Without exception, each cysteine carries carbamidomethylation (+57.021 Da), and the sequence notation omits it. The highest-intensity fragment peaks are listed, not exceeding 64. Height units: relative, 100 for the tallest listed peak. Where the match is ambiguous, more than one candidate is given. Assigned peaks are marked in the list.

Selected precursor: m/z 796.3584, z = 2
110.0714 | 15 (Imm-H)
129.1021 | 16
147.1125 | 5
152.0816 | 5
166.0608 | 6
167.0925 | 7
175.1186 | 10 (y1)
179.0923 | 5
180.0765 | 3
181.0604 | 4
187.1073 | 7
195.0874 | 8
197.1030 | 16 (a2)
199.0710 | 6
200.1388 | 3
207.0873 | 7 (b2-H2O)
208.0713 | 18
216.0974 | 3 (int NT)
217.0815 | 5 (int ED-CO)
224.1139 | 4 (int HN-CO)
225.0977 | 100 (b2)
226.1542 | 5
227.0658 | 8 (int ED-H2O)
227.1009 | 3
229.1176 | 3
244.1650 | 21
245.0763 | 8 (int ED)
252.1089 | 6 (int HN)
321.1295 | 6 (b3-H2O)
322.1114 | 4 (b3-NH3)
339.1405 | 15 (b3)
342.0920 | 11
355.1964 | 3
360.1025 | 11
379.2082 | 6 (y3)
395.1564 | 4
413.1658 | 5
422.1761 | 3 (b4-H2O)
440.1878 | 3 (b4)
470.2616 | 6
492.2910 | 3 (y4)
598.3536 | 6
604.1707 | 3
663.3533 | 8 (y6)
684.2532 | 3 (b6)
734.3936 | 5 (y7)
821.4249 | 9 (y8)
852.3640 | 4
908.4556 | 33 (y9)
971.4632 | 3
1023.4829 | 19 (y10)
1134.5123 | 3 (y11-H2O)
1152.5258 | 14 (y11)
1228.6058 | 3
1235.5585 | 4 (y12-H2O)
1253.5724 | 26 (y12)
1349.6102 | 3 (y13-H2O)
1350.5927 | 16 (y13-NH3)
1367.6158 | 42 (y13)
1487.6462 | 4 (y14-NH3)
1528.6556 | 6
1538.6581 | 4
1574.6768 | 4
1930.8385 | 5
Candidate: SHNTEDSSAGNLGFR 99%
Mods: none
Theoretical neutral mass: 1590.7023 Da
Mass error: -0.0 ppm
Bonds covered: 11 of 14
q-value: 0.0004
Neutral mass: 1590.702 Da

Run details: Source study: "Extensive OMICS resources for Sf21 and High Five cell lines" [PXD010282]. Species in the dataset: Spodoptera frugiperda and Trichoplusia ni. Sample conditions: strain: Sf21; material: cells; extract: tryptic peptides, high pH reversed-phase prefractionated; method: MaxQuant Andromeda peak list, HCD FTMS. The digesting enzyme was trypsin. Charge deconvolution was applied to those fragments whose charge was readable.